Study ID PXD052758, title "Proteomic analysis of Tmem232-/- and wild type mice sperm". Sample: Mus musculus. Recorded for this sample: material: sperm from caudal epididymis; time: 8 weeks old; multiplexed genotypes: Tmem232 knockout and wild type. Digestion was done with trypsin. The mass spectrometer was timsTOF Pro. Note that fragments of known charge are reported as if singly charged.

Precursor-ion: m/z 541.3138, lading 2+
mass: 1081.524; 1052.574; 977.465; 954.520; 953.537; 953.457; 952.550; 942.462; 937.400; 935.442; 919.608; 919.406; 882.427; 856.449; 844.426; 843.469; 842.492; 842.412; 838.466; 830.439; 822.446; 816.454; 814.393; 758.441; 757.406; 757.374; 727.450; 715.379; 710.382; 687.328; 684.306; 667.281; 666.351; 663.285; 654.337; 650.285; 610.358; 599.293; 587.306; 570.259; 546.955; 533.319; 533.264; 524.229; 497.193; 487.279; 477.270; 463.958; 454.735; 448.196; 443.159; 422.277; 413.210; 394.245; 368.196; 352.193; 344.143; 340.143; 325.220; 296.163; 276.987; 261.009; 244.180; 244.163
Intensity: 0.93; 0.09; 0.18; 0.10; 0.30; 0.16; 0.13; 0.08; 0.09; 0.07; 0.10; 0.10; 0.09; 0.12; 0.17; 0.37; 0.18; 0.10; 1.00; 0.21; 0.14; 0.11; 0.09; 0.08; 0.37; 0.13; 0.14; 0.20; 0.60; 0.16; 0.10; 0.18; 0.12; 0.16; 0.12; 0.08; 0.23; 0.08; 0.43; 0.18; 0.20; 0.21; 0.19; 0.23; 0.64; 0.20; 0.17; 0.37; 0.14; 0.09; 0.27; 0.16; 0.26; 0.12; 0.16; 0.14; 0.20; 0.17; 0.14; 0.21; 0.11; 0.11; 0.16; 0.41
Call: KPVAVDLDPK 98%
Mods: none
Intensity explained: 24%
Source protein: Dynein axonemal heavy chain 17 (Dnah17, Q69Z23)
Location: 2135-2144
Fragment matches:
  838.466 b8
  587.306 y5
  244.163 y2
  757.406 y7
  953.537 y9
  610.358 b6
  344.143 internal DLD
  477.270 y9^2
  325.220 b3